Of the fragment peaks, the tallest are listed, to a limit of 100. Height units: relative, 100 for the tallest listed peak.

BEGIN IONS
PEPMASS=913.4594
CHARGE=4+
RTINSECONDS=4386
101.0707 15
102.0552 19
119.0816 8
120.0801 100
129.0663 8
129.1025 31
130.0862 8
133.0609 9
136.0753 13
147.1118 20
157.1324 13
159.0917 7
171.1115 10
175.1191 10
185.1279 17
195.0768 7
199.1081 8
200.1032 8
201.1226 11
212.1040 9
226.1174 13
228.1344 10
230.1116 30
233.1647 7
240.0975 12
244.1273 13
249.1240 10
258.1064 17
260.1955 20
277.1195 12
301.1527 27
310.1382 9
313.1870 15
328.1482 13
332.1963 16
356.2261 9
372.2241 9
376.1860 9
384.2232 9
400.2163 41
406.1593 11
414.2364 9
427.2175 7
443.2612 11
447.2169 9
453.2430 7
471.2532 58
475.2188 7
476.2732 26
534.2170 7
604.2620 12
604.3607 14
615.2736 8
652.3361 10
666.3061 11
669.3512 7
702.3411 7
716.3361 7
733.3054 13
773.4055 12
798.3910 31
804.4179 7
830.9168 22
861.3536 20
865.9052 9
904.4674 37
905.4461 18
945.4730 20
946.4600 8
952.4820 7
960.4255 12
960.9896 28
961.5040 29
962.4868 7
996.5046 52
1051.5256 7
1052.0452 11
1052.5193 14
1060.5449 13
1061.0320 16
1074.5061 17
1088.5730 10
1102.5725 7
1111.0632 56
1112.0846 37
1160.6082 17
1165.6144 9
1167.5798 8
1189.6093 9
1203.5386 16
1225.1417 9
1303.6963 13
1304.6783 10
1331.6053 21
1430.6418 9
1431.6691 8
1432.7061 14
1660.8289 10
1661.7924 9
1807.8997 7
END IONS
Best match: DKGVAPTEFEEQVTQALFDLENTNQELKSELK
Probability: 0.99
Next best: nothing close
Modifications: none | Theoretical neutral mass: 3649.7999 Da | Error: +2.3 ppm | Share of listed intensity explained: 74% | Bonds covered: 24 of 31 | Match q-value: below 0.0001 | From protein: Small ribosomal subunit protein eS7y (RPS7B, Q9M885) | Protein positions: 11-42 | Neutral mass: 3649.808 Da | Residues whose order the peaks leave open: D1-K2, P6-T7, N22-T23, N24-L27, S29-E30
Marked peaks: 101.07: imm Q; 102.06: imm E; 120.08: imm F; 129.10: y1-H2O; 130.09: y1-NH3; 147.11: y1; 157.13: AL-CO internal; 171.11: VA internal; 185.13: AL internal; 199.11: PT internal; 200.10: QA internal; 201.12: VT internal; 226.12: b2-H2O; 228.13: QV internal; 230.11: TQ internal; 240.10: EQ-H2O internal; 244.13: b2; 258.11: EQ internal; 260.20: y2; 301.15: b3; 310.14: PTE-H2O internal; 313.19: QAL internal; 328.15: PTE internal; 332.20: ALF internal; 356.23: KGVA internal; 372.22: a4; 376.19: LFD internal; 400.22: b4; 406.16: EFE internal; 443.26: a5; 453.24: b5-H2O; 471.25: b5; 475.22: PTEF internal; 476.27: y4; 534.22: FEEQ internal; 604.36: y5; 652.34: y11++; 666.31: b12++; 669.35: b7; 773.41: y13++; 798.39: b8; 830.92: y14++; 865.91: b16++; 904.47: y15++; 945.47: b9; 952.48: y16-NH3++; 960.99: y16++; 996.50: y17++; 1051.53: y18-H2O++; 1052.05: y18-NH3++; 1060.54: y18++; 1074.51: b10; 1088.57: y9; 1102.57: y19-NH3++; 1111.06: y19++; 1160.61: y20++; 1203.54: b11; 1303.70: y11; 1331.61: b12; 1430.64: b13; 1432.71: y12; 1660.83: y14; 1807.90: y15

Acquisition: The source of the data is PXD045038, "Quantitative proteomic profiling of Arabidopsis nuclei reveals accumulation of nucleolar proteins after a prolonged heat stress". Sample origin: Arabidopsis thaliana. Experimental condition: strain: Col-0; material: seedling nuclei; time: 15-day-old seedlings; medium: MS medium with 1% sucrose; extract: nuclear protein extract. The peptides come from proteins digested with trypsin. Acquisition was done on Q Exactive Plus.